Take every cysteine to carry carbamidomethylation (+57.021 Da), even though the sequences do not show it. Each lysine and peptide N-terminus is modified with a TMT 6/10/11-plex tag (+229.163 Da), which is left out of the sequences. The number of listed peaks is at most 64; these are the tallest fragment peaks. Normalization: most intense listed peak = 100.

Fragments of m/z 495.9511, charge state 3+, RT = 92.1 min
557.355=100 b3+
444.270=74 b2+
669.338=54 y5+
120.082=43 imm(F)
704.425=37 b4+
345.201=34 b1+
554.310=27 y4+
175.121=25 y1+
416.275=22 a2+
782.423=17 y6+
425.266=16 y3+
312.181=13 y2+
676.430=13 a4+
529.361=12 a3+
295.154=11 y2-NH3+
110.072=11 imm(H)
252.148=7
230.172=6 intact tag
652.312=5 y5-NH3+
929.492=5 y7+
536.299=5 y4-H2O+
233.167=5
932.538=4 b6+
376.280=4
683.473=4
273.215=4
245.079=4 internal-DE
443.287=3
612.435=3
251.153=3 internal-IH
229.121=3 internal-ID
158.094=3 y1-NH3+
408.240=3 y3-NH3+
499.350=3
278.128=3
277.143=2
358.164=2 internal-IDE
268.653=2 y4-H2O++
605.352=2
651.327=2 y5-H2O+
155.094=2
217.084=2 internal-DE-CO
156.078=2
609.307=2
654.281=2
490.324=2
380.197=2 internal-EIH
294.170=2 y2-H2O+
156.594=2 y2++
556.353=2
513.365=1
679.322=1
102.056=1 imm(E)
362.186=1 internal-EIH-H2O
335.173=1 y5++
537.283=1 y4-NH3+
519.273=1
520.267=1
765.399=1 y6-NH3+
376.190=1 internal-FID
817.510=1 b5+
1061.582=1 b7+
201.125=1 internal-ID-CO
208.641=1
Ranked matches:
* DVLFIDEIHR | 99%
Modified residues: only the fixed ones | Formula: C65[13C]4H109N16[15N]O19 | Calculated mass: 1484.8190 Da | Mass error: +8.4 ppm | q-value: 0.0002

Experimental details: The biological source of the sample is Desulfitobacterium hafniense DCB-2. Recorded for this sample: strain: DCB-2; material: cells; extract: OFF-Gel peptide fraction; fraction: 02. Protease for the digest: trypsin. The mass spectrometer used was Orbitrap Fusion Lumos, with HCD as the fragmentation method.